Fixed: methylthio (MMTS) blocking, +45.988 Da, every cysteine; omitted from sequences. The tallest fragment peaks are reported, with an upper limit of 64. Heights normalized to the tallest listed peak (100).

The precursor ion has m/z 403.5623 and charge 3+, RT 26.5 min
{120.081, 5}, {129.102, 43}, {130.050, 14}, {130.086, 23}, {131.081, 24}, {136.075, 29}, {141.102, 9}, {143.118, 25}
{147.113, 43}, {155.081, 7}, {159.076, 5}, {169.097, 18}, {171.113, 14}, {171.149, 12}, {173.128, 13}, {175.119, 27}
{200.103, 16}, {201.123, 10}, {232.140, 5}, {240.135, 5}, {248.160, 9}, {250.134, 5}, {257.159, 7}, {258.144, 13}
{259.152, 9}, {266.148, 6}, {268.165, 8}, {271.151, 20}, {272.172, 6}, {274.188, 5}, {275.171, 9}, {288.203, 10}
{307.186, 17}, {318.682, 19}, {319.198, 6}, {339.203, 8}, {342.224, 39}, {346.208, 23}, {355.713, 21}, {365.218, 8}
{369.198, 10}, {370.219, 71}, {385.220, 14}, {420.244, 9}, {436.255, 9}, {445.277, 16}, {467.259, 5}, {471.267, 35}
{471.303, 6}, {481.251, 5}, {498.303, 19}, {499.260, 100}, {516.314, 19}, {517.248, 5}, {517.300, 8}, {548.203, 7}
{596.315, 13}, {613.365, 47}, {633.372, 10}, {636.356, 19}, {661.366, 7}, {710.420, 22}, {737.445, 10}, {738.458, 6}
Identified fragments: 147.113 (y1 +K) | 275.171 (y2 +Q) | 346.208 (y3 +A) | 445.277 (y4 +V) | 516.314 (y5 +A) | 613.365 (y6 +P) | 307.186 (y6++) | 710.420 (y7 +P) | 355.713 (y7++) | 271.151 (b2 +RN) | 370.219 (b3 +V) | 499.260 (b4 +E) | 250.134 (b4++) | 596.315 (b5 +P) | 129.102 (y1-H2O) | 130.086 (y1-NH3) | 257.159 (y2-H2O) | 258.144 (y2-NH3) | 481.251 (b4-H2O) | 342.224 (a3) | 471.267 (a4) | 141.102 (PA-CO internal) | 143.118 (AV-CO internal) | 169.097 (PA internal) | 171.113 (AV internal) | 200.103 (AQ internal) | 266.148 (PPA internal) | 268.165 (PAV internal) | 339.203 (PAVA internal) | 365.218 (PPAV internal) | 436.255 (PPAVA internal) | 467.259 (PAVAQ internal)
Peptide matches:
1. RNVEPPAVAQK - firm
Modified residues: none; Error: -1.9 ppm; Cleavages seen: 9 of 10; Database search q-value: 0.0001; Measured neutral mass: 1207.665 Da

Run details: The sample material stems from Marchantia polymorpha. The digestion used trypsin. The instrument was Orbitrap Exploris 480, and the fragmentation method was HCD.